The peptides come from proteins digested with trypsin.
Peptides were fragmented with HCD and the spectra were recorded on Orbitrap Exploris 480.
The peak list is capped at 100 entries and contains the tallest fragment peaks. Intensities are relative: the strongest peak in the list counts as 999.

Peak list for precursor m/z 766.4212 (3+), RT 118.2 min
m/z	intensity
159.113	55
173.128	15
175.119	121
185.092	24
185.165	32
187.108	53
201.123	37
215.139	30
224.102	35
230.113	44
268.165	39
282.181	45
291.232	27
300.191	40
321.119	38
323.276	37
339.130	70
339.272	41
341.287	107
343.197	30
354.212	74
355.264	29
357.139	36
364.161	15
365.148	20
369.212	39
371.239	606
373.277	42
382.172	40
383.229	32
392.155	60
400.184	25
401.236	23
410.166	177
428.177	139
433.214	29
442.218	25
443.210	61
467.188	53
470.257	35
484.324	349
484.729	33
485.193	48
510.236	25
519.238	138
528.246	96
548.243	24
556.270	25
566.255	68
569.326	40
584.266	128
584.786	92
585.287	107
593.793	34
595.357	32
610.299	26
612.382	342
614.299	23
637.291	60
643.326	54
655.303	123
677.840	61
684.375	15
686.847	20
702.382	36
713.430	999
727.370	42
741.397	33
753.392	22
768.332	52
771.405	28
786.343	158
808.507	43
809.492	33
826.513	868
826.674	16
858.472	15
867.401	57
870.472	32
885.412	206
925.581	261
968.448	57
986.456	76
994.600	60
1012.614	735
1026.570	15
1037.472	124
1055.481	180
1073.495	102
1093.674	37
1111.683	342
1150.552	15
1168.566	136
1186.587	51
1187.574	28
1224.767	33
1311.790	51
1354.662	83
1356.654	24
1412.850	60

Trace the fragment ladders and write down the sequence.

With a charge of 3+, the precursor at m/z 766.4212 amounts to 2296.242 Da as a neutral molecule.

The y series is read from the C-terminus and starts from water plus a proton (19.018):
y1 175.119: +156.101 = R
y3 371.239: +196.120 = a gap that may be P + V (this step gives no order)
y4 484.324: +113.085 = L/I
y5 612.382: +128.058 = Q
y6 713.430: +101.048 = T
y7 826.513: +113.083 = L/I
y8 925.581: +99.068 = V
y9 1012.614: +87.033 = S
y10 1111.683: +99.069 = V
y11 1224.767: +113.084 = L/I
y12 1311.790: +87.023 = S
y13 1412.850: +101.060 = T
Whole peptide (MH+) minus the last y ion: 884.40 = a gap that this step does not resolve

b-ion series, N-terminus onward, starting at 1.007 (a proton):
b ion 357.139: +356.132 = a gap that this step does not resolve
b ion 428.177: +71.038 = A
b ion 485.193: +57.016 = G
b ion 584.266: +99.073 = V
b ion 655.303: +71.037 = A
b ion 786.343: +131.040 = M
b ion 885.412: +99.069 = V
b ion 986.456: +101.044 = T
b ion 1073.495: +87.039 = S

These steps get as far as [gap 356.132]AGVAMVTSLVSVLTQL[gap 196.120]R, leaving the gaps open. Any L could be I.

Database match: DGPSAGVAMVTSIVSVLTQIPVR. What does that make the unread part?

Gap 356.132 -> DGPS (356.133)
Gap 196.120 -> PV (196.121)
Whole peptide: calculated 2296.246 Da, measured 2296.242.

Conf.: almost certain, 99%
Marked peaks: 159.113 (internal VS-CO); 173.128 (internal VT-CO); 175.119 (y1); 185.092 (internal PS); 187.108 (internal VS); 201.123 (internal VT); 215.139 (internal LT); 230.113 (internal TQ); 282.181 (internal SIV-H2O); 300.191 (internal SIV); 339.130 (b4-H2O); 343.197 (internal LTQ); 354.212 (y3-NH3); 357.139 (b4); 371.239 (y3); 400.184 (a5); 401.236 (internal VTSI); 410.166 (b5-H2O); 428.177 (b5); 467.188 (b6-H2O); 484.324 (y4); 485.193 (b6); 556.270 (a7); 566.255 (b7-H2O); 584.266 (b7); 595.357 (y5-NH3); 612.382 (y5); 637.291 (b8-H2O); 655.303 (b8); 713.430 (y6); 768.332 (b9-H2O); 786.343 (b9); 808.507 (y7-H2O); 809.492 (y7-NH3); 826.513 (y7); 867.401 (b10-H2O); 885.412 (b10); 925.581 (y8); 968.448 (b11-H2O); 986.456 (b11); 994.600 (y9-H2O); 1012.614 (y9); 1055.481 (b12-H2O); 1073.495 (b12); 1093.674 (y10-H2O); 1111.683 (y10); 1168.566 (b13-H2O); 1224.767 (y11); 1311.790 (y12); 1354.662 (b15-H2O); 1412.850 (y13)